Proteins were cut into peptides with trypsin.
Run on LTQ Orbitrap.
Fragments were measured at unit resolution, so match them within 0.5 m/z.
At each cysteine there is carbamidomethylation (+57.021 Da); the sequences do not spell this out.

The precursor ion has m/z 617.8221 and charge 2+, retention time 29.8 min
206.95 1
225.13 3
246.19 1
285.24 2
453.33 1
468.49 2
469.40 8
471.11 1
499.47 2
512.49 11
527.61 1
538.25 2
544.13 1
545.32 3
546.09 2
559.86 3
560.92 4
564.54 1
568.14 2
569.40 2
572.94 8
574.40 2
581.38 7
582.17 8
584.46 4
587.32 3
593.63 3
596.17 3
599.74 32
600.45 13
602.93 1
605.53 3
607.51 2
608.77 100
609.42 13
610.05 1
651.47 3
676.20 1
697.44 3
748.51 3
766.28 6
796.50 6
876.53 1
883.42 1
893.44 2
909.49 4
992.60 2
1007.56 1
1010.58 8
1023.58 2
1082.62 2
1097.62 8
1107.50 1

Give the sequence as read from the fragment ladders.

Since the precursor at m/z 617.8221 has charge 2+, its neutral mass is 1233.630 Da.

y ladder, read from the C-terminal end, beginning with water plus a proton (19.018):
y 469.40: +450.38 = a gap that this step does not resolve
y 584.46: +115.06 = D
y 697.44: +112.98 = L/I
y 796.50: +99.06 = V
y 909.49: +112.99 = L/I
y 1010.58: +101.09 = T
y 1097.62: +87.04 = S
How far from the last y ion to MH+? 137.02 = H

Take a proton (1.007) as the start and read the b series from the N-terminus:
b2 225.13: +224.12 = a mass that would fit H + S
b 538.25: +313.12 = a gap that this step does not resolve
b 651.47: +113.22 = L/I
b 766.28: +114.81 = D
b 1082.62: +316.34 = a mass that would fit C(+57.02) + R
Step from the last b ion to MH+ less water: 134.01 = a gap that this step does not resolve

Putting the steps together: HSTLVLD<316.34><134.01>. This is not a full sequence. Any L could be I.

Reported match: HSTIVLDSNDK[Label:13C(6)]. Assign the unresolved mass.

SND accounts for the 316.34 gap (calc. 316.102).
K[Label:13C(6)] accounts for the 134.01 gap (calc. 134.115).
The peptide's calculated mass is 1233.630 Da.

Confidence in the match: 99%
Assigned peaks: 225.13 is b2, 469.40 is y4, 538.25 is b5, 584.46 is y5, 608.77 is precursor-H2O^2+, 651.47 is b6, 697.44 is y6, 748.51 is b7-H2O, 766.28 is b7, 796.50 is y7, 909.49 is y8, 992.60 is y9-H2O, 1010.58 is y9, 1082.62 is b10, 1097.62 is y10